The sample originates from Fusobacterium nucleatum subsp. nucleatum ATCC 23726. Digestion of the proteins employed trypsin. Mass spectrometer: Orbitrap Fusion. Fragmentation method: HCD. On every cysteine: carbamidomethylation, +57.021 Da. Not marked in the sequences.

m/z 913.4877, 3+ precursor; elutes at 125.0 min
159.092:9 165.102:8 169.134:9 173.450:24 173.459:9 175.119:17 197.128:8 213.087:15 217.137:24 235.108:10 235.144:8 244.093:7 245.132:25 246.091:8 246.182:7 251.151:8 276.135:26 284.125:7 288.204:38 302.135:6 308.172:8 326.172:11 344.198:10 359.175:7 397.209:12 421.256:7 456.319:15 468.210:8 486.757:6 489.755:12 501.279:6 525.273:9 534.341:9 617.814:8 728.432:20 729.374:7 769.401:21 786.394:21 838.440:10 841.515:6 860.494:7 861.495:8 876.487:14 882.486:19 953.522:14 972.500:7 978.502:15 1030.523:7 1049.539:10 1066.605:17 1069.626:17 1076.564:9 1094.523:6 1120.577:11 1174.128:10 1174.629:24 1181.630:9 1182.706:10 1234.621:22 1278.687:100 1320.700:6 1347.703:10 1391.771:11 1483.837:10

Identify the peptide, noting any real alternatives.
1) IHGIISNGGEAANIIPDLAIANFYVR (prob. 0.90)

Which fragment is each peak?
175.119: y1, 769.401: y6, 882.486: y7, 953.522: y8, 1066.605: y9, 1181.630: y10, 1278.687: y11, 1391.771: y12, 251.151: b2, 308.172: b3, 421.256: b4, 534.341: b5, 978.502: b10, 489.755: b10^2+, 1049.539: b11, 525.273: b11^2+, 1120.577: b12, 1234.621: b13, 617.814: b13^2+, 1347.703: b14, 244.093: internal-GGE, 326.172: internal-IPD, 397.209: internal-PDLA

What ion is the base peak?
m/z 1278.687, ion y11, the last 11 residues (PDLAIANFYVR), charge 1+.